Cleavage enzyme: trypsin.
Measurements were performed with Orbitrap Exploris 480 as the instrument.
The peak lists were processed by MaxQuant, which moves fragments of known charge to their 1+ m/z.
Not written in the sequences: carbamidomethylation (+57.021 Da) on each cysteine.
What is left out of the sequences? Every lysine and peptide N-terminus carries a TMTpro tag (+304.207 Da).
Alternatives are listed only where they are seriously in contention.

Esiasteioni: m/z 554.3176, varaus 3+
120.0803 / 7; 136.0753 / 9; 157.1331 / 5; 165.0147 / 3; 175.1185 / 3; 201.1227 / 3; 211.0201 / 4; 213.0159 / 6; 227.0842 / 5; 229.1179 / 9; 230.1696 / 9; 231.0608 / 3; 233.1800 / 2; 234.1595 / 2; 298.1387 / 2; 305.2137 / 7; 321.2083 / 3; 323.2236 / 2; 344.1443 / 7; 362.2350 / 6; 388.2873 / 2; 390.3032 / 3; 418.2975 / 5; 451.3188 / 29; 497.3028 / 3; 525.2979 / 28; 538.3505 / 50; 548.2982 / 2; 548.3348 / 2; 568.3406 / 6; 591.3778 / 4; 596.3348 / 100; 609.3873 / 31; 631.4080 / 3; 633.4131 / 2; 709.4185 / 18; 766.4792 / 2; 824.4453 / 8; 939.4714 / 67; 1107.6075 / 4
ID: GYAIDDLASK (high, 99%)
PTMs: only the fixed ones | Formula: C62[13C]14H123N13[15N]4O23 | Calculated mass: 1659.9329 Da | Backbone bonds with an ion: 9 of 9 | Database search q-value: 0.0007 | Neutral mass: 1659.931 Da | Order not fixed by the main ion series: none
Annotated peaks:
120.0803 / 7 unknown; 136.0753 / 9 immonium Y; 157.1331 / 5 unknown; 165.0147 / 3 unknown; 175.1185 / 3 unknown; 201.1227 / 3 internal ID-CO; 211.0201 / 4 unknown; 213.0159 / 6 unknown; 227.0842 / 5 unknown; 229.1179 / 9 internal ID; 230.1696 / 9 unknown; 231.0608 / 3 internal DD; 233.1800 / 2 unknown; 234.1595 / 2 unknown; 298.1387 / 2 unknown; 305.2137 / 7 tag ion; 321.2083 / 3 unknown; 323.2236 / 2 unknown; 344.1443 / 7 internal IDD; 362.2350 / 6 b(1); 388.2873 / 2 unknown; 390.3032 / 3 unknown; 418.2975 / 5 unknown; 451.3188 / 29 y(1); 497.3028 / 3 a(2); 525.2979 / 28 b(2); 538.3505 / 50 y(2); 548.2982 / 2 unknown; 548.3348 / 2 unknown; 568.3406 / 6 a(3); 591.3778 / 4 y(3)-H2O; 596.3348 / 100 b(3); 609.3873 / 31 y(3); 631.4080 / 3 unknown; 633.4131 / 2 unknown; 709.4185 / 18 b(4); 766.4792 / 2 unknown; 824.4453 / 8 b(5); 939.4714 / 67 b(6); 1107.6075 / 4 unknown